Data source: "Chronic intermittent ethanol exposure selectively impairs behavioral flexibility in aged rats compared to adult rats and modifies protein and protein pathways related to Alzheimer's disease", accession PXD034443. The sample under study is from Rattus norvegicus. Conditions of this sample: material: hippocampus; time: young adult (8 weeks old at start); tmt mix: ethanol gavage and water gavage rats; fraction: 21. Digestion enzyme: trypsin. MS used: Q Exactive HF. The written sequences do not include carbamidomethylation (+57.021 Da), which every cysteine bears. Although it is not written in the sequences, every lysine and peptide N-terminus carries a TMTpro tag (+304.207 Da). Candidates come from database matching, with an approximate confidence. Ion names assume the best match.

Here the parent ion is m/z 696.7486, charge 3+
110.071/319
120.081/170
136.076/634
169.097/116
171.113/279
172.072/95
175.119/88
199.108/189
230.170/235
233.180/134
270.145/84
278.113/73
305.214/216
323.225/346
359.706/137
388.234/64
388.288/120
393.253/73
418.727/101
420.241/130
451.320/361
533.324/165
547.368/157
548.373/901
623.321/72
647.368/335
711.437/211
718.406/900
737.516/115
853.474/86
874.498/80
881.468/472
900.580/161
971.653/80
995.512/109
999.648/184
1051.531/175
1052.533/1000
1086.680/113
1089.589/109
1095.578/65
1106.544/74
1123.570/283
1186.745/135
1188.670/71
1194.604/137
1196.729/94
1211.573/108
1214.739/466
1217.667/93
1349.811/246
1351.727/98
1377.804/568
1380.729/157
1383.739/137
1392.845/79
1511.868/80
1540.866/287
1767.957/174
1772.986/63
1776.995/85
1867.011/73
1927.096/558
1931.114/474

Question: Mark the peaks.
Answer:
* 548.373 = y(2)
* 136.076 = Y immonium
* 1377.804 = b(6)
* 1214.739 = b(5)
* 451.320 = y(1)
* 1540.866 = b(7)
* 1349.811 = a(6)
* 305.214 = cleaved tag
* 711.437 = y(3)
* 999.648 = b(3)
* 900.580 = b(2)
* 1186.745 = a(5)
* 737.516 = b(1)
* 1086.680 = b(4)
* 1089.589 = y(6)
* 1351.727 = y(8)
* 1196.729 = b(5)-H2O
* 971.653 = a(3)
* 874.498 = y(4)

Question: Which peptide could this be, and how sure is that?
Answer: KYVSQYYPK
Assignment confidence: very strong

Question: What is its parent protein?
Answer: Heterochromatin protein 1-binding protein 3 (Hp1bp3, Q6P747), residues 281 to 289.

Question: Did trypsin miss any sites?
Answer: 1, located after K1.

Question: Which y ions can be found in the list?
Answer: y1, y2, y3, y4, y6 and y8.

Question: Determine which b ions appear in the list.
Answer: b1, b2, b3, b4, b5, b6 and b7.